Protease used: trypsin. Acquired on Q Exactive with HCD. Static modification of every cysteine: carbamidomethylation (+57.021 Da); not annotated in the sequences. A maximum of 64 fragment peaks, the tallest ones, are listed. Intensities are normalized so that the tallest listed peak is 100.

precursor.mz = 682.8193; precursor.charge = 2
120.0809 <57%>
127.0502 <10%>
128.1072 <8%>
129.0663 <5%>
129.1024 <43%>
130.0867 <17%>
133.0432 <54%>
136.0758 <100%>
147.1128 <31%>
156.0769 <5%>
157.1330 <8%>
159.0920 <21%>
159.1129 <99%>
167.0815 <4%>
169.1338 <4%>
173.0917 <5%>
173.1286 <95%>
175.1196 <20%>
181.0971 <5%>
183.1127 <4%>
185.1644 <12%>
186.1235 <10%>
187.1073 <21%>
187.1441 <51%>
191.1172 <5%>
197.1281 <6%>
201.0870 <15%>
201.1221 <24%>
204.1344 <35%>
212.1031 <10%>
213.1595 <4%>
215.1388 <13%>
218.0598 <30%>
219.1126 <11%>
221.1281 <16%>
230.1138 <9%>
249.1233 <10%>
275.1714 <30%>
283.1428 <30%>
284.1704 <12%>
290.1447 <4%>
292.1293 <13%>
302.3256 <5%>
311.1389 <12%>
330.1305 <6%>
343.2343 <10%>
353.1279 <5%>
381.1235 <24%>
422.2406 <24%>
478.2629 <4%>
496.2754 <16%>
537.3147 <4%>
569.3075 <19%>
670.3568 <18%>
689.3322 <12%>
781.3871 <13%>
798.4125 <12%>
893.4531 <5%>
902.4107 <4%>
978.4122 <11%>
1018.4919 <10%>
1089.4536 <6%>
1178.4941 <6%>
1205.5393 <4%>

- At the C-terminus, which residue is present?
  That is lysine (K).

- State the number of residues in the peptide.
  The peptide is 12 residues long.

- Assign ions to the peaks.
  120.0809 → F immonium
129.0663 → int AG
129.1024 → y1-H2O
130.0867 → y1-NH3
133.0432 → C(cam) immonium
136.0758 → Y immonium
147.1128 → y1
159.1129 → a2
186.1235 → y2-H2O
187.1073 → b2
191.1172 → int FA-CO
204.1344 → y2
212.1031 → int QT-H2O
218.0598 → int CG
219.1126 → int FA
221.1281 → int TF-CO
230.1138 → int QT
249.1233 → int TF
275.1714 → y3
292.1293 → int YQ
381.1235 → int CGY
422.2406 → y4
569.3075 → y5
670.3568 → y6
781.3871 → y7-NH3
798.4125 → y7
1018.4919 → y9

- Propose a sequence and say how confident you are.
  {"SVCGYQTFFAGK": "99%"}

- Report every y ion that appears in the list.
  y1, y2, y3, y4, y5, y6, y7 and y9.